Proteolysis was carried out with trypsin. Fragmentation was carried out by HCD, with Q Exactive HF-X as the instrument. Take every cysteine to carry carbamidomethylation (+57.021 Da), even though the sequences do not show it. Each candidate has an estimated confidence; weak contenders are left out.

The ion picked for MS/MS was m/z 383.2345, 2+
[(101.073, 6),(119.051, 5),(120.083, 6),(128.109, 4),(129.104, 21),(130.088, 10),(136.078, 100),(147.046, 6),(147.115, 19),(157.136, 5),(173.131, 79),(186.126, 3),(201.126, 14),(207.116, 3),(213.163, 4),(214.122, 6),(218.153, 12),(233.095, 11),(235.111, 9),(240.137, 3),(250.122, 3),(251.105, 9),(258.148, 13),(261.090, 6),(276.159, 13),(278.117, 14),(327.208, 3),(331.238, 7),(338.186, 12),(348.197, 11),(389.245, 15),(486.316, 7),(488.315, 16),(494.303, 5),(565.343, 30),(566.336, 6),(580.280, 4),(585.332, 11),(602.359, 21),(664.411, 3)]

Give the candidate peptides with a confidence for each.
TVAYLAK (99%)

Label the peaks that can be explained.
immonium Y: 136.078
a2: 173.131
y5: 565.343
y1-H2O: 129.104
y1: 147.115
b2: 201.126
y2: 218.153
internal-AYL: 348.197
y1-NH3: 130.088
internal-AY: 235.111
y3: 331.238
y4: 494.303
internal-AY-CO: 207.116
y6: 664.411

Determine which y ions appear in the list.
y1, y2, y3, y4, y5 and y6.